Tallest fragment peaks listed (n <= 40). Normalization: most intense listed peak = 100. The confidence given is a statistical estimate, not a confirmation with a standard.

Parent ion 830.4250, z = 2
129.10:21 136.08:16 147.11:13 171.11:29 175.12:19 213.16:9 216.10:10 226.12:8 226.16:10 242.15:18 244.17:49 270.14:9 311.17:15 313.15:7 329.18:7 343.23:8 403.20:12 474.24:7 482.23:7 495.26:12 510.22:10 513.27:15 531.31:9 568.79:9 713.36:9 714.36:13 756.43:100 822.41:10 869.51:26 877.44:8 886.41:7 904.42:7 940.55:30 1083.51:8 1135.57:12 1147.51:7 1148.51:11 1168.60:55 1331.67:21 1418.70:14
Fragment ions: 147.11 -> y(1), 244.17 -> y(2), 343.23 -> y(3), 531.31 -> y(5), 756.43 -> y(7), 869.51 -> y(8), 940.55 -> y(9), 1168.60 -> y(10), 1331.67 -> y(11), 1418.70 -> y(12), 171.11 -> b(2), 242.15 -> b(3), 329.18 -> b(4), 904.42 -> b(8), 129.10 -> y(1)-18, 226.16 -> y(2)-18, 311.17 -> b(4)-18, 474.24 -> b(5)-18, 886.41 -> b(8)-18, 216.10 -> internal-QS, 226.12 -> internal-PQ, 313.15 -> internal-PQS, 513.27 -> internal-PQSTV, 136.08 -> Imm-Y
Likeliest peptide: LGASYC(nem)ALPQSTVPK - confident
PTMs: N-ethylmaleimide on C6 | Elemental formula: C74H118N18O23S | Monoisotopic mass: 1658.8338 Da | Error: +1.0 ppm | Intensity explained: 75% | Bond coverage: 11 of 14 | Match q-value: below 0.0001 | Taxon: Drosophila melanogaster | Neutral mass: 1658.835 Da

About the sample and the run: Species sampled: Drosophila melanogaster. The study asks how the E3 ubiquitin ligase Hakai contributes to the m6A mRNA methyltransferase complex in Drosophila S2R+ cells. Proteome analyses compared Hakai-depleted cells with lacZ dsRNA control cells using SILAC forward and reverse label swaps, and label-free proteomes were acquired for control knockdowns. The sample: strain: S2R+; material: cells; genotype: control knockdown (lacZ dsRNA). Digestion protease: trypsin. The mass spectrometer used was Q Exactive Plus, with HCD as the fragmentation method.